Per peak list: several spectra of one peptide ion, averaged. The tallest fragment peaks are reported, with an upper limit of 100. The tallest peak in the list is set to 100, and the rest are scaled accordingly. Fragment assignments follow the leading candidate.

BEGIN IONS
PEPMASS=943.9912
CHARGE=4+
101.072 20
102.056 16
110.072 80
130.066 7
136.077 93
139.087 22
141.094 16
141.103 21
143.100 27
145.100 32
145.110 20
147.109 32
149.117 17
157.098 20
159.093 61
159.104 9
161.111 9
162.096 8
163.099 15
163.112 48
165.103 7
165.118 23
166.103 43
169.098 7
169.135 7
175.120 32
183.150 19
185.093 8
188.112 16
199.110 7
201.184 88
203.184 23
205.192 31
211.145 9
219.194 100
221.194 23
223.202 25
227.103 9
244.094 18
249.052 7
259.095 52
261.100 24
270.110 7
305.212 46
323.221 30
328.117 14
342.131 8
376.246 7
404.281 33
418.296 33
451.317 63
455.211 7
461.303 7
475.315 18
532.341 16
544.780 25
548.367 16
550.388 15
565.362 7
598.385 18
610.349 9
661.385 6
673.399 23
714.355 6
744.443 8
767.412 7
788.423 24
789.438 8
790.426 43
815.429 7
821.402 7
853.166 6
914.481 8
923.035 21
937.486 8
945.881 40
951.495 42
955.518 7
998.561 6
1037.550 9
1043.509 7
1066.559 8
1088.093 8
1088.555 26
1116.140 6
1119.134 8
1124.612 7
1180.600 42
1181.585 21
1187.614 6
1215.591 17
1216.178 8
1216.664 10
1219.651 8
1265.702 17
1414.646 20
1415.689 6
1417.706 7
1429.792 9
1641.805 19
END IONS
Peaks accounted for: 136.08 [Y immonium] | 110.07 [H immonium] | 159.09 [W immonium] | 305.21 [tag ion] | 790.43 [b4] | 1180.60 [b7] | 951.50 [y8] | 418.30 [b1] | 175.12 [y1] | 1088.56 [y9] | 544.78 [y9^2] | 788.42 [y7] | 673.40 [y6] | 1181.59 [b7 13C] | 1414.65 [b9] | 101.07 [Q immonium] | 1641.81 [y14] | 102.06 [E immonium] | 532.34 [b2] | 1037.55 [y15^2] | 1066.56 [b12^2] | 789.44 [y7 13C] | 937.49 [b5] | 342.13 [internal-PED] | 821.40 [y14^2] | 165.10 [y3-H2O^2] | 455.21 [internal-PEDL] | 1187.61 [y10] | 1415.69 [y12] | 661.39 [b3]
Putative IDs:
1. [iTRAQ8plex]-INEEFQDYAWVK[iTRAQ8plex]PEDLVHYDLNVATR | 99%
Backbone bonds with an ion: 16 of 25 | Protein's organism: Escherichia coli | Residues the ladder does not order: Q6-D7, Y8-A9, W10-V11, P13-E14, D15-L16, L21-T25

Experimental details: Sample from Escherichia coli. The fragmentation method was HCD.